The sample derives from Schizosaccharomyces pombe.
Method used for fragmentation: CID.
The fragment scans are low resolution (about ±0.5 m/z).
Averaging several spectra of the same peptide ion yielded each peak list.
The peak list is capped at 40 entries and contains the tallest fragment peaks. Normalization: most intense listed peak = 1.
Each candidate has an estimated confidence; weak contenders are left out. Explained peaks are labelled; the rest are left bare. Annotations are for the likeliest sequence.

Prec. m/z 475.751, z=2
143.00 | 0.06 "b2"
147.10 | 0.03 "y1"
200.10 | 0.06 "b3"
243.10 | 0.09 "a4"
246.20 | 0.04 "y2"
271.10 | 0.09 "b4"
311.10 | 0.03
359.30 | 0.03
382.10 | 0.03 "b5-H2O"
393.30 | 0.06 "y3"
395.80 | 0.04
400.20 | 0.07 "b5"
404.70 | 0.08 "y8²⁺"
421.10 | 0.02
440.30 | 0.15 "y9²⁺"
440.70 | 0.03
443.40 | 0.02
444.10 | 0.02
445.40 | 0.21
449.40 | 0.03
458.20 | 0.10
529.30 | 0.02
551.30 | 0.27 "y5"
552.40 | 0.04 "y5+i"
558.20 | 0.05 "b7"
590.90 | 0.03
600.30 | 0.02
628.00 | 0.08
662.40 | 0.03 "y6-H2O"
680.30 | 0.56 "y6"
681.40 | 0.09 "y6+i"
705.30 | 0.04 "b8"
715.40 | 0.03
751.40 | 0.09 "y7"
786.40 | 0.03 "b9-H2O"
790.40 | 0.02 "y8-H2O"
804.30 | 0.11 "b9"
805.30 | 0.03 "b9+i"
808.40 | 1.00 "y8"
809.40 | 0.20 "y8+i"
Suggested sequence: AAGAESAFVK
Estimated confidence: very strong
Elemental formula: C42H67N11O14 | Share of listed intensity explained: 82% | Bonds covered: 8 of 9 | Organism: Schizosaccharomyces pombe | Order taken from the database: S6-A7